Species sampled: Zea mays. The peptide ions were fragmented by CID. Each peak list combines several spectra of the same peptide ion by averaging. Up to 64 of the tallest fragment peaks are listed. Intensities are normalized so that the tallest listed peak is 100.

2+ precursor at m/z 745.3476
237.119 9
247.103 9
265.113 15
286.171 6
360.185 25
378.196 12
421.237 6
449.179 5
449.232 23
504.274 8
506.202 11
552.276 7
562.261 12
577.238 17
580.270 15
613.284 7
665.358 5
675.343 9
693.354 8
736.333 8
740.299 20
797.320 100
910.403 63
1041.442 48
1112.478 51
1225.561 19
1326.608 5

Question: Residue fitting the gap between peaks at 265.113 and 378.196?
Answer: The match is leucine or isoleucine (L/I): gap 113.083, residue mass 113.084.

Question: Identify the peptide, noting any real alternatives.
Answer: YTIAMLGYADEDK 99%

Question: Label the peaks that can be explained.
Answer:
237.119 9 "a2"
247.103 9 "b2-H2O"
265.113 15 "b2"
286.171 6 "internal-TIA"
360.185 25 "b3-H2O"
378.196 12 "b3"
421.237 6 "a4"
449.179 5 "?"
449.232 23 "b4"
504.274 8 "?"
506.202 11 "y4"
552.276 7 "a5"
562.261 12 "b5-H2O"
577.238 17 "y5"
580.270 15 "b5"
613.284 7 "y11^2+"
665.358 5 "a6"
675.343 9 "b6-H2O"
693.354 8 "b6"
736.333 8 "precursor-H2O^2+"
740.299 20 "y6"
797.320 100 "y7"
910.403 63 "y8"
1041.442 48 "y9"
1112.478 51 "y10"
1225.561 19 "y11"
1326.608 5 "y12"

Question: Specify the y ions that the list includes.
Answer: y4, y5, y6, y7, y8, y9, y10, y11 and y12.

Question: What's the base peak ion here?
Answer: mz=797.320; ion=y7; description=the last 7 residues (GYADEDK), charge 1+

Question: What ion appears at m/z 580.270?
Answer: For m/z 580.270, the assignment is b5: the first 5 residues (YTIAM), charge 1+.

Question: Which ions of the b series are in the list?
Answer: b2, b3, b4, b5 and b6.